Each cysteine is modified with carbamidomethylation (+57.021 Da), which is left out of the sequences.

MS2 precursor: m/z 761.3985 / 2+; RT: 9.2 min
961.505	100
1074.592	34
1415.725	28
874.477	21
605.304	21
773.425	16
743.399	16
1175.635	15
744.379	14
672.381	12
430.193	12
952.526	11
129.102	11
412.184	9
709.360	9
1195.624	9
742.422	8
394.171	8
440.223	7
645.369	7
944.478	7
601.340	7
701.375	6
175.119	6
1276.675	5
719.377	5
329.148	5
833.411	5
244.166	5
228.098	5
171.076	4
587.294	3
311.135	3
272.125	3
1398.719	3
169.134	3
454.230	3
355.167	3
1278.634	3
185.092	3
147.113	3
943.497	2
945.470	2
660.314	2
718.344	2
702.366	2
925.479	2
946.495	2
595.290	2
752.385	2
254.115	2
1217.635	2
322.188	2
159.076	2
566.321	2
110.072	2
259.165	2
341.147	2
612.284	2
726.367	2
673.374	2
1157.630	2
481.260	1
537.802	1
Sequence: ASSTTISTTASNRPK
ID confidence: very strong
Precursor mass error: +2.0 ppm; Explained intensity: 54%; Bonds covered: 11 of 14; Taxon: Apis mellifera; Order taken from the database: A1-S2, S11-R13
Assigned peaks: [(147.113, "y(1)"), (244.166, "y(2)"), (601.340, "y(5)"), (672.381, "y(6)"), (773.425, "y(7)"), (874.477, "y(8)"), (961.505, "y(9)"), (481.260, "y(9)²⁺"), (1074.592, "y(10)"), (537.802, "y(10)²⁺"), (1175.635, "y(11)"), (1276.675, "y(12)"), (159.076, "b(2)"), (1278.634, "b(13)"), (129.102, "y(1)-H2O"), (943.497, "y(9)-H2O"), (944.478, "y(9)-NH3"), (1157.630, "y(11)-H2O"), (228.098, "b(3)-H2O"), (329.148, "b(4)-H2O"), (430.193, "b(5)-H2O"), (752.385, "precursor-H2O²⁺")]

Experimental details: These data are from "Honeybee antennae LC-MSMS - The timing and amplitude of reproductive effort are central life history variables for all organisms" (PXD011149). Origin (species): Apis mellifera. The enzyme used for digestion was trypsin. The instrument used was Q Exactive.